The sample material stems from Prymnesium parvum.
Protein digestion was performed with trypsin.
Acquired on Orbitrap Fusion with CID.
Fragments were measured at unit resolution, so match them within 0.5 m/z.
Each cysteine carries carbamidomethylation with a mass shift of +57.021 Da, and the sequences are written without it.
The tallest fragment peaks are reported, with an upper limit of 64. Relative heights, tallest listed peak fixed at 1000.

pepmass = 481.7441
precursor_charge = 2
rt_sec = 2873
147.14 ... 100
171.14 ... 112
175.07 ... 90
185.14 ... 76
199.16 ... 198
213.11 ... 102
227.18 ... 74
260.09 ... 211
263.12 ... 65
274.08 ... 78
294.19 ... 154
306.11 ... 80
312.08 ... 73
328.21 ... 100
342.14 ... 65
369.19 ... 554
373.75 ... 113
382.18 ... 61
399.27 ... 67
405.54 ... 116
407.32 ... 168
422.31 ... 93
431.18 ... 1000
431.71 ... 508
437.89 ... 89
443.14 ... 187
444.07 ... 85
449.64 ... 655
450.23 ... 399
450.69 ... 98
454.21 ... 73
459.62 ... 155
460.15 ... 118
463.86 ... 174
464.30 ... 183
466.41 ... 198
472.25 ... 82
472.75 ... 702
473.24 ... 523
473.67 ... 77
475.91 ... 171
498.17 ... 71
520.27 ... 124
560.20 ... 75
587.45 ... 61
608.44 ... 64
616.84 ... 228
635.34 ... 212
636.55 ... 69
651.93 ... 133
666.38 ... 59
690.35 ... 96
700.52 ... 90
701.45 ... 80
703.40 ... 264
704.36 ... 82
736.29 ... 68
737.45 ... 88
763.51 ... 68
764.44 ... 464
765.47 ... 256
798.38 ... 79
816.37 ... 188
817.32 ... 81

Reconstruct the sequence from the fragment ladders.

For precursor m/z 481.7441 and charge 2+: neutral mass 961.474 Da.

From a start of water plus a proton (19.018), the y ions read from the C-terminal end:
y1 147.14: +128.12 = K/Q
y2 294.19: +147.05 = possibly F, or M(+15.99)
y3 407.32: +113.13 = L/I
y4 520.27: +112.95 = L/I
y5 635.34: +115.07 = D
y6 764.44: +129.10 = E
Interval from the last y ion to the full peptide (MH+): 198.04 = a gap that could be P + T, or V + V

Reading from the N-terminal end, the b series starts at a proton (1.007):
b2 199.16: +198.15 = a gap that could be P + T, or V + V
b3 328.21: +129.05 = E
b4 443.14: +114.93 = D
b 816.37: +373.23 = an unresolved gap
MH+ minus water minus the last b ion: 128.10 = K/Q

Together the steps give [gap 198.15]EDLL[gap 147.05](K/Q), with each open stretch written as its mass. Mass does not tell L from I, so L stands for either.

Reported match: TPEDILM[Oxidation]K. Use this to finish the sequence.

Gap 198.15 -> TP (198.100)
Gap 147.05 -> M[Oxidation] (147.035)
The whole peptide comes to 961.479 Da, against 961.474 measured.

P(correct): 99%
Fragment assignments:
  147.14 y1
  171.14 a2
  199.16 b2
  294.19 y2
  328.21 b3
  407.32 y3
  431.18 y7^2
  443.14 b4
  472.75 precursor-18^2
  520.27 y4
  635.34 y5
  764.44 y6
  765.47 y6+i
  798.38 b7-18
  816.37 b7
  817.32 b7+i